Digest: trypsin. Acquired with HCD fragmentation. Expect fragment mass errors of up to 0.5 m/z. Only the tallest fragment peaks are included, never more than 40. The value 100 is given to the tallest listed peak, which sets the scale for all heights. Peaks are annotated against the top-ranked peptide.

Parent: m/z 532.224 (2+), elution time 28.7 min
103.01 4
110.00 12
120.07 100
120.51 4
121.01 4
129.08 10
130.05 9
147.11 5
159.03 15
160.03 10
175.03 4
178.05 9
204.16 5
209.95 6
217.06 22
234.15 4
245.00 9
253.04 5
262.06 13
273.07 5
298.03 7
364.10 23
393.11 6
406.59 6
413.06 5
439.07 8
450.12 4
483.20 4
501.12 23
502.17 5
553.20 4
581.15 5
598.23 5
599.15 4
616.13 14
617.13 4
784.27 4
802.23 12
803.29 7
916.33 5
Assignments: 147.11 [y1]; 204.16 [y2]; 364.10 [y3]; 501.12 [y4]; 616.13 [y5]; 802.23 [y6]; 916.33 [y7]; 262.06 [b2]; 129.08 [y1-H2O]; 483.20 [y4-H2O]; 598.23 [y5-H2O]; 784.27 [y6-H2O]; 245.00 [b2-NH3]; 234.15 [a2]; 110.00 [immonium H]; 159.03 [immonium W]; 502.17 [y4 isotope]; 617.13 [y5 isotope]; 803.29 [y6 isotope]
Match: FNWDHC[+57.0215]GK (0.99)
Intensity explained: 44% | Measured neutral mass: 1062.433 Da